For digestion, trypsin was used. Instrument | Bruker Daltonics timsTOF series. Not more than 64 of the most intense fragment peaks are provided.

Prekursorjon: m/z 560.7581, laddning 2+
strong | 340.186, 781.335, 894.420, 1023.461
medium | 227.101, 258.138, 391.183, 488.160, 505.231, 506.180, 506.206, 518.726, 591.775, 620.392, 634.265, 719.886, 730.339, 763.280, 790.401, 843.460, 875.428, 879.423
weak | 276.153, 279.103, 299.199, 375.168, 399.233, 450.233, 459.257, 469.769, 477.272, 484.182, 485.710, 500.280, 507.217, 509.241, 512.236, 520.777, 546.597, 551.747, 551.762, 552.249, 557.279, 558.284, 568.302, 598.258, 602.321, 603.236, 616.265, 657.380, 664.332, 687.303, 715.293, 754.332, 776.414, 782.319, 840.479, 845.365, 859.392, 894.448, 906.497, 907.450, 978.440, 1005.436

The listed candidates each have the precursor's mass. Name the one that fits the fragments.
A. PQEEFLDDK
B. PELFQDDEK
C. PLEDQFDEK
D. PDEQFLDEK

Option: B; peptide: PELFQDDEK. Ion types: b and y; matched: 3 for A, 12 for B, 8 for C and 6 for D.

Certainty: 99%
Labelled peaks:
894.420 y7
781.335 y6
1023.461 y8
340.186 b3
634.265 y5
730.339 b6
506.206 y4
227.101 b2
391.183 y3
488.160 internal QDDE
845.365 b7
552.249 precursor-NH3²⁺
512.236 y8²⁺
276.153 y2
551.762 precursor-H2O²⁺